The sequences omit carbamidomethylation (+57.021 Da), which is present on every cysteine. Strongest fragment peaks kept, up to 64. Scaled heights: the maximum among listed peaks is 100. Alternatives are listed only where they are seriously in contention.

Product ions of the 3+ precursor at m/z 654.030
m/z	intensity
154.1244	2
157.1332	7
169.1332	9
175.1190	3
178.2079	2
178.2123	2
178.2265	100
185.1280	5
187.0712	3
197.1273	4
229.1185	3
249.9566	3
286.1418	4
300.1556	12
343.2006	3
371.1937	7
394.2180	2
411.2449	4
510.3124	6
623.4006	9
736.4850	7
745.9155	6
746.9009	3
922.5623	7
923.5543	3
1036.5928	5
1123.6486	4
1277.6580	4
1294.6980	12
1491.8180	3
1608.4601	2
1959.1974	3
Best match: AIDAVPVGNSNWIIVHVR
Certainty: 0.99
Elemental formula: C89H142N26O24; Share of listed intensity explained: 43%; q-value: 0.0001
Peak assignments:
1294.6980 y11
300.1556 b3
623.4006 y5
157.1332 a2
736.4850 y6
922.5623 y7
371.1937 b4
510.3124 y4
745.9155 y13(2+)
1036.5928 y8
185.1280 b2
1123.6486 y9
411.2449 y3
286.1418 internal-DAV
1277.6580 y11-NH3
343.2006 a4
175.1190 y1
394.2180 y3-NH3

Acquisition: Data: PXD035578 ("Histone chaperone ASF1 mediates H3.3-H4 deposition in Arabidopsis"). The origin of the sample is Arabidopsis thaliana. Recorded for this sample: strain: Col-0; method: IP-MS, 140 min gradient, Orbitrap. The digesting enzyme was trypsin. The method of fragmentation was HCD.